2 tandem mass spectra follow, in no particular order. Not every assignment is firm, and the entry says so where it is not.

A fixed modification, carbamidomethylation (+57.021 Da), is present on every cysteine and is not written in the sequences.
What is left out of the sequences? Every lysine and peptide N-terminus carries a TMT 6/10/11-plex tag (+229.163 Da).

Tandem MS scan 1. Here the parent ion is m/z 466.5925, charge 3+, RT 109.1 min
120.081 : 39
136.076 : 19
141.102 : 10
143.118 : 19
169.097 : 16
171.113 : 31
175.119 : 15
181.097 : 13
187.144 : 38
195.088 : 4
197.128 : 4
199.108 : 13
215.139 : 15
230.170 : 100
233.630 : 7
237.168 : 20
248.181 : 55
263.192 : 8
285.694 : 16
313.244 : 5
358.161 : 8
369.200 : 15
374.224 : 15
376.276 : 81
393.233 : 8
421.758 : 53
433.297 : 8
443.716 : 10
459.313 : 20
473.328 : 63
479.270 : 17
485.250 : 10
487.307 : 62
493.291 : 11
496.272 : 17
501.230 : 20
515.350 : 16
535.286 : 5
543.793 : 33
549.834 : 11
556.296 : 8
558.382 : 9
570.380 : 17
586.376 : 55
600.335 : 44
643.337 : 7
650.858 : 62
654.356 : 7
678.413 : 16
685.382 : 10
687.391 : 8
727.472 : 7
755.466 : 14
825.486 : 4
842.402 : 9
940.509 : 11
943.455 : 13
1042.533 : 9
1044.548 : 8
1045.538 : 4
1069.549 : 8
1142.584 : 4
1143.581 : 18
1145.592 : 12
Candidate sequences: {"YFQCPPK": "likely, 80%"}
Matched peaks: 120.081 imm. F, 136.076 imm. Y, 230.170 intact tag, 237.168 y2^2+, 285.694 y3^2+, 376.276 y1, 393.233 b1, 473.328 y2, 570.380 y3

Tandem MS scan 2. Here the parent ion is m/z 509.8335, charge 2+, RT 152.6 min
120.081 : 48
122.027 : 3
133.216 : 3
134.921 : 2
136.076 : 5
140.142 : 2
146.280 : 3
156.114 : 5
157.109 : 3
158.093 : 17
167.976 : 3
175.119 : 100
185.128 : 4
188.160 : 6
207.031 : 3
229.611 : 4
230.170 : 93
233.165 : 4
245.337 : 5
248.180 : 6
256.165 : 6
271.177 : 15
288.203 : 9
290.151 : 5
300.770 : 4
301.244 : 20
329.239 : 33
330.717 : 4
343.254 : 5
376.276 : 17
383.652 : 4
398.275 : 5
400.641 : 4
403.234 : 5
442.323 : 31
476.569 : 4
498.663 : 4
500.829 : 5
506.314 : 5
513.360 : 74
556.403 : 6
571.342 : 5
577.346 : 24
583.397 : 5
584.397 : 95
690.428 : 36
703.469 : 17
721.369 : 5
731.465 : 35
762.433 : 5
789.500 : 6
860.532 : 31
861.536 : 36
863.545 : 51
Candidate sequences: {"VLAAFLR": "toss-up, 50%", "VIAAFIR": "toss-up, 50%"}
Leucine and isoleucine cannot be told apart here.
Matched peaks for the first candidate: 120.081 imm. F, 157.109 y1-H2O, 158.093 y1-NH3, 175.119 y1, 185.128 internal-LA, 230.170 intact tag, 256.165 internal-LAA, 271.177 y2-NH3, 288.203 y2, 290.151 internal-AAF, 301.244 a1, 329.239 b1, 403.234 internal-LAAF, 442.323 b2, 500.829 precursor-H2O^2+, 506.314 y4, 513.360 b3, 556.403 a4, 577.346 y5, 584.397 b4, 690.428 y6, 703.469 a5, 731.465 b5

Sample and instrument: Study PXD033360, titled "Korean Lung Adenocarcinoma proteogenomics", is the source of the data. The sample comes from Homo sapiens. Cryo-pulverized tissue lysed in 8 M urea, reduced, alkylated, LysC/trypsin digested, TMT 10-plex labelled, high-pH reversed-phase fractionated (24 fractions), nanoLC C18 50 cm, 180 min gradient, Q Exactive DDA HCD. The sample: material: lung tissue; clinical group: never-smoker lung adenocarcinoma without EGFR or ALK alteration; extract: tryptic peptides, high-pH reversed-phase fraction, global proteome; fraction: 12. enzyme=trypsin. Tandem mass spectra were obtained on Q Exactive by means of HCD fragmentation.